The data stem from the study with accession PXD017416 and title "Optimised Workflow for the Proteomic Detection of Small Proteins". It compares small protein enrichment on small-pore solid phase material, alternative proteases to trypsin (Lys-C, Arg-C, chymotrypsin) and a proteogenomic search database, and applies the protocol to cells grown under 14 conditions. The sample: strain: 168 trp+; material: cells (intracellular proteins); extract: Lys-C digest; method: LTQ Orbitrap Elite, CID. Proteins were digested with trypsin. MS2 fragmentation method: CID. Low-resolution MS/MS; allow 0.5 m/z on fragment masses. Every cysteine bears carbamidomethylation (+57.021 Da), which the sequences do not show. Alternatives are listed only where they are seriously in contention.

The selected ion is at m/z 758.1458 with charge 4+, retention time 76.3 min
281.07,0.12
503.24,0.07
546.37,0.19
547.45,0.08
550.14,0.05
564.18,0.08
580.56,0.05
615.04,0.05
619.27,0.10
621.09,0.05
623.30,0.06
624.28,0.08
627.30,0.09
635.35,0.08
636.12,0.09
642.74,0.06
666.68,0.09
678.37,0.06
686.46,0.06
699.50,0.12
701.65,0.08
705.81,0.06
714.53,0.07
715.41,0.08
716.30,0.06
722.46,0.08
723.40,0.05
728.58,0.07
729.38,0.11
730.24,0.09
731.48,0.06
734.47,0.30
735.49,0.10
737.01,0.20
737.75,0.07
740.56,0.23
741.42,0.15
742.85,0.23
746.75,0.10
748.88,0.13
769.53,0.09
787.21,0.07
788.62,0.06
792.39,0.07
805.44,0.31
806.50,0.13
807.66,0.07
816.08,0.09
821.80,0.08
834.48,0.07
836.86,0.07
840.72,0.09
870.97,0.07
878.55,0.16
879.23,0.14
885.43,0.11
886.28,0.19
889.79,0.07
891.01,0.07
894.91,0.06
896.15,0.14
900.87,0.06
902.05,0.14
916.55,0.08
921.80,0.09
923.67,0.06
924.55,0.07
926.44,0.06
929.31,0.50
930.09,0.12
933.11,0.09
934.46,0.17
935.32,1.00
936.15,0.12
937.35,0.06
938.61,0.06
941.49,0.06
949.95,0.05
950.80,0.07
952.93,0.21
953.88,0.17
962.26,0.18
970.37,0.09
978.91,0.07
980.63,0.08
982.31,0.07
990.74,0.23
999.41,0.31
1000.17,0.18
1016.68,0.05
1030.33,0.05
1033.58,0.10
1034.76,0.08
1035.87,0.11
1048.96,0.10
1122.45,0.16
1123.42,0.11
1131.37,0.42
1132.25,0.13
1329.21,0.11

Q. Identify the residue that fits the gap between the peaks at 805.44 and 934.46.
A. Here the gap is 129.02, a match for glutamate (E) with its residue mass of 129.04.

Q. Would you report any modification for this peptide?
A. No, none.

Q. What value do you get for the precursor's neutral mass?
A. By the relation M = (m/z − 1.00728) × 4, M is 3028.554 Da.

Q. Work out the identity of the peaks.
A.
y5: 619.27
y6 +D: 734.47
y7 +A: 805.44
y8 +E: 934.46
y9 +V: 1033.58
y14²⁺: 816.08
y16²⁺ +SF: 933.11
y20²⁺: 1131.37
y24³⁺: 902.05
b7: 769.53
b16²⁺: 878.55
b17²⁺ +L: 935.32
b18²⁺ +Q: 999.41
b19²⁺ +V: 1048.96
y8-H2O: 916.55
y6 isotope: 735.49
y7 isotope: 806.50
y9 isotope: 1034.76

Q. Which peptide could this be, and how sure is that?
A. NIVTDLLPALDSFERALQVEADNEQTK
How sure: 0.90

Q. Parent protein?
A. Protein GrpE (grpE, P15874), residues 84 to 110.

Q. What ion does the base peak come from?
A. m/z 935.32 is identified as b17²⁺, representing the first 17 residues (NIVTDLLPALDSFERAL), charge 2+.

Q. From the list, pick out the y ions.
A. y5, y6, y7, y8, y9, y14, y16, y20 and y24.

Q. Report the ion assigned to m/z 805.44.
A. For m/z 805.44, the assignment is y7: the last 7 residues (ADNEQTK), charge 1+.